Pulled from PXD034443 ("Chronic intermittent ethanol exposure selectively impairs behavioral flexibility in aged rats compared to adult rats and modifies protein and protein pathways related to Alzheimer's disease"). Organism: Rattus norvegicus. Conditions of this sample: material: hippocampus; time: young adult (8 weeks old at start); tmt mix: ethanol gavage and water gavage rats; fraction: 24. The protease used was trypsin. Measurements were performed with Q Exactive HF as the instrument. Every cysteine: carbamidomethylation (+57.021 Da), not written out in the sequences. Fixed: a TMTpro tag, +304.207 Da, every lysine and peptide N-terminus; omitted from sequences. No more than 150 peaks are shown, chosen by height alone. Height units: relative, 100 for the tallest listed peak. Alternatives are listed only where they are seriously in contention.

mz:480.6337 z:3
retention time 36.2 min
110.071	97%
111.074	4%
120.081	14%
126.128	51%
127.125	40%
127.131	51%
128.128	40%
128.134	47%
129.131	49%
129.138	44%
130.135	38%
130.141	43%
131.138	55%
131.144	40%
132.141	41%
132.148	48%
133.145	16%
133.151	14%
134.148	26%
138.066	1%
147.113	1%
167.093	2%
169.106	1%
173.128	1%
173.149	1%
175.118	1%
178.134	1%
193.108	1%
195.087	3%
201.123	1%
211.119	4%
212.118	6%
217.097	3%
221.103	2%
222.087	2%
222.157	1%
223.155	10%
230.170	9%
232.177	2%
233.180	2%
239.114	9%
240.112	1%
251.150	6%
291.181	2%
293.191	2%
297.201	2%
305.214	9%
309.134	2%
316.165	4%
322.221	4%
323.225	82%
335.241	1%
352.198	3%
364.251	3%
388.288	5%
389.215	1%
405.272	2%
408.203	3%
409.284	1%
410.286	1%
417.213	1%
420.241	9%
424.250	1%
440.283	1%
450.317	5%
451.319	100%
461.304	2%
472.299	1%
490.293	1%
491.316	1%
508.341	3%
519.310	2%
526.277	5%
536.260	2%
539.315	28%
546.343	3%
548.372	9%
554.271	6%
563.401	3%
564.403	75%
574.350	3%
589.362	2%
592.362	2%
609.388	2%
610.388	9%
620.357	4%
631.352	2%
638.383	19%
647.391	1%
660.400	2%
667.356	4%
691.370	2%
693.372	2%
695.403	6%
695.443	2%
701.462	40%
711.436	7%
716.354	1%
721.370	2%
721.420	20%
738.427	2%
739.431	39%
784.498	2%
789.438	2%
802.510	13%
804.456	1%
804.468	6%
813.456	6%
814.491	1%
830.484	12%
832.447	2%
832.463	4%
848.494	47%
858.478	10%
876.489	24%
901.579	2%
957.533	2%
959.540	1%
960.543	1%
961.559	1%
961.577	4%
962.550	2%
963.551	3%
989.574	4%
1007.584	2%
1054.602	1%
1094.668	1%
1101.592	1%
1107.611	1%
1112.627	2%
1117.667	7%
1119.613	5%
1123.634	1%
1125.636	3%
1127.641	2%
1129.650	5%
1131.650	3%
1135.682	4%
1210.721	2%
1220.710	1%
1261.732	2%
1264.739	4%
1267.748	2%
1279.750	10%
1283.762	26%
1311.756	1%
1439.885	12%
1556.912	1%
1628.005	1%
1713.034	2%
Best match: FSVTHIK
Est. probability: 98%
Calculated monoisotopic mass: 1438.8793 Da
Protein match: Synaptic vesicle glycoprotein 2A (Sv2a, Q02563)
Protein positions: 392-398
Species: Rattus norvegicus
Measured neutral mass: 1438.879 Da
Specificity: one end was not made by the enzyme
Fragment annotation: 110.071: H immonium, 111.074: H immonium isotope, 120.081: F immonium, 126.128: reporter ion, 127.125: reporter ion, 127.131: reporter ion, 128.128: reporter ion, 128.134: reporter ion, 129.131: reporter ion, 129.138: reporter ion, 130.135: reporter ion, 130.141: reporter ion, 131.138: reporter ion, 131.144: reporter ion, 132.141: reporter ion, 132.148: reporter ion, 133.145: reporter ion, 133.151: reporter ion, 134.148: reporter ion, 173.128: internal VT-CO, 201.123: internal VT, 211.119: internal TH-CO, 221.103: internal TH-H2O, 223.155: internal HI-CO, 239.114: internal TH, 251.150: internal HI, 305.214: cleaved tag, 352.198: internal THI, 451.319: y1, 539.315: b2, 564.403: y2, 610.388: a3, 638.383: b3, 701.462: y3, 711.436: a4, 721.420: b4-H2O, 739.431: b4, 784.498: y4-H2O, 802.510: y4, 848.494: a5, 858.478: b5-H2O, 876.489: b5, 901.579: y5, 961.577: a6, 989.574: b6, 1439.885: prec